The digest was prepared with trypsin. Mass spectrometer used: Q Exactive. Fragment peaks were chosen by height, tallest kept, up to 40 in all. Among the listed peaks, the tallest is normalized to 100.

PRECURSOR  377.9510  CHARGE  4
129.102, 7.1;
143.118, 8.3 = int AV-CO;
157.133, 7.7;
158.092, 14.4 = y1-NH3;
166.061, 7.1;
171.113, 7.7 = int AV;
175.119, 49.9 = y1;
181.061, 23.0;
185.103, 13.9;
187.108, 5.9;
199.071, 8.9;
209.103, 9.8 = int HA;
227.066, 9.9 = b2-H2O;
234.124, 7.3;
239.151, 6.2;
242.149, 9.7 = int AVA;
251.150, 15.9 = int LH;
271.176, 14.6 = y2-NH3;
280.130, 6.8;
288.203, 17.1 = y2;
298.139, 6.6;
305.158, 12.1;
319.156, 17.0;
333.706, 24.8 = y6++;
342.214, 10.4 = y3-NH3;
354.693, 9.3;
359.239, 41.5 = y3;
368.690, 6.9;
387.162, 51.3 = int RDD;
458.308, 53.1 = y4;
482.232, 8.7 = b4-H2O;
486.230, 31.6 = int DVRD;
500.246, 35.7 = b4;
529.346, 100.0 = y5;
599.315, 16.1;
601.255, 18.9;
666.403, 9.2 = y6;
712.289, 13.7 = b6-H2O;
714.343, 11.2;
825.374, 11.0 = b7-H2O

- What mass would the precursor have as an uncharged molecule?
  1507.775 Da, from (m/z − 1.00728) × 4.

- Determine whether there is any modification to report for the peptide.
  Nope.

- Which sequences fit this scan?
  EDVRDDLHAVALR (99%)

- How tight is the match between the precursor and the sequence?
  Theoretical m/z = 377.9509, thus error = +0.4 ppm.